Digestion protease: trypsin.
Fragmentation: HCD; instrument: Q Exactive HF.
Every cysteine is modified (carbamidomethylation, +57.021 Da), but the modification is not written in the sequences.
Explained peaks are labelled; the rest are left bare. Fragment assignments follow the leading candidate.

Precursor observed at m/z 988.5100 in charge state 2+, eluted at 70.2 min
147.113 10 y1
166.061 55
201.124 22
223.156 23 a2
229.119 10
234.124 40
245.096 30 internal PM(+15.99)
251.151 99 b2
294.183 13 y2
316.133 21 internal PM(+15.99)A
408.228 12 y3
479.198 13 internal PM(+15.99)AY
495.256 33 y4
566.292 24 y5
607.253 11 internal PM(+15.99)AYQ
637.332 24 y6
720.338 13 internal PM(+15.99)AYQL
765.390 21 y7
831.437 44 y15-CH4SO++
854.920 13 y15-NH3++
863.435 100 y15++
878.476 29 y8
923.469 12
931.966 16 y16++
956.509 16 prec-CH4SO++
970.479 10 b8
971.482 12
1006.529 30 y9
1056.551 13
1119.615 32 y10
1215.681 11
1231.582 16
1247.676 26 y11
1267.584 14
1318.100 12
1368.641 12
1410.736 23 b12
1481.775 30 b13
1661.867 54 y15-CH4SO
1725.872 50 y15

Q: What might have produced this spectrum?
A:
1. IHPM(+15.99)AYQLQLQAASNFK (confidence 0.99)

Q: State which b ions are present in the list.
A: b2, b8, b12 and b13.

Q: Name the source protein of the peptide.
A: Casein kinase II subunit beta (CSNK2B, P67870), residues 192 to 208.

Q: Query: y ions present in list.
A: y1, y2, y3, y4, y5, y6, y7, y8, y9, y10, y11, y15 and y16.

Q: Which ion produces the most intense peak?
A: The signal at m/z 863.435 corresponds to y15++, namely the last 15 residues (PMAYQLQLQAASNFK), charge 2+.